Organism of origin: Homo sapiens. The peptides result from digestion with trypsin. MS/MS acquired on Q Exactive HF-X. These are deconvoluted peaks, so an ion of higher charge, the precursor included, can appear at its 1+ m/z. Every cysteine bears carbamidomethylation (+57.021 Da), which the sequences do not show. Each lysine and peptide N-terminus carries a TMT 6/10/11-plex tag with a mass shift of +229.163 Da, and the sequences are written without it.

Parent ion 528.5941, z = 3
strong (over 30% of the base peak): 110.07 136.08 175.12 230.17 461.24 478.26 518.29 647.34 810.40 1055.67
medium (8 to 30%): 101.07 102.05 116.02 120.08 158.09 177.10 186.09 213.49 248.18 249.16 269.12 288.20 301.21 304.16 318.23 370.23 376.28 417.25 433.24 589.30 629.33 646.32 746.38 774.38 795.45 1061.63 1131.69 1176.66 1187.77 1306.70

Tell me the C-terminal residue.
Arginine (R)

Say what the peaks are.
Y immonium	136.08
y(1)	175.12
whole tag	230.17
b(2)	461.24
y(6)	810.40
y(4)	518.29
y(5)	647.34
b(1)	301.21
b(5)	774.38
b(3)	589.30
b(4)	646.32
Q immonium	101.07
y(5)-H2O	629.33
y(3)	417.25
y(1)-NH3	158.09
y(2)	304.16
a(2)	433.24
int QG	186.09
E immonium	102.05
a(5)	746.38

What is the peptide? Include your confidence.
{"ACQGQYETIER": "high, 99%"}

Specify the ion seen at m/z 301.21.
It is b(1) at m/z 301.21: the first residue (A), charge 1+.

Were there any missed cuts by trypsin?
No missed cleavages.

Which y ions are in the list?
y1, y2, y3, y4, y5 and y6.